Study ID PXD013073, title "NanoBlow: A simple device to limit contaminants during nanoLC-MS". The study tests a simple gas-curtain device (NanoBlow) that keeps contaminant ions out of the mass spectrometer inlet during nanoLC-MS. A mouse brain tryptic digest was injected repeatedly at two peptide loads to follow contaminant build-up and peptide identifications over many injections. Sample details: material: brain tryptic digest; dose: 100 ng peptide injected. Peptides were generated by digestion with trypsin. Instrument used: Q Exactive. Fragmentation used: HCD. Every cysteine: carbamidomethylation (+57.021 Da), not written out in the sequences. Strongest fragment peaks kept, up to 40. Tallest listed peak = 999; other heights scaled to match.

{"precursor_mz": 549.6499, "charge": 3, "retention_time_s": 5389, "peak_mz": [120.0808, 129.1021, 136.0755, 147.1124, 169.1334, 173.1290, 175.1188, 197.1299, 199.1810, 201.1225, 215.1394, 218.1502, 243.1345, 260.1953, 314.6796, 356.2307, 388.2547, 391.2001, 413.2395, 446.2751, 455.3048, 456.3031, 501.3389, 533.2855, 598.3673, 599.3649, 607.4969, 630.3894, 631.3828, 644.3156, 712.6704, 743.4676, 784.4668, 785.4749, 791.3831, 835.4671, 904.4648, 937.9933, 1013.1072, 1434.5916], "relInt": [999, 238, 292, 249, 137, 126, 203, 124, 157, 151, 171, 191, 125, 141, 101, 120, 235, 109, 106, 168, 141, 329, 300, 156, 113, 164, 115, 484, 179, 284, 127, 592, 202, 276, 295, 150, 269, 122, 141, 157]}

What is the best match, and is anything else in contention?
1. KNICQFLIEIGLAK | very high, 99%

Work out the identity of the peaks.
120.0808  immonium F
743.4676  y7
630.3894  y6
501.3389  y5
791.3831  b6
644.3156  b5
904.4648  b7
147.1124  y1
129.1021  y1-H2O
388.2547  y4
218.1502  y2
215.1394  internal IE-CO
201.1225  y2-NH3
243.1345  internal IE
356.2307  b3
413.2395  internal IEIG

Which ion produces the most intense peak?
For m/z 120.0808, the assignment is immonium F: the immonium ion of phenylalanine.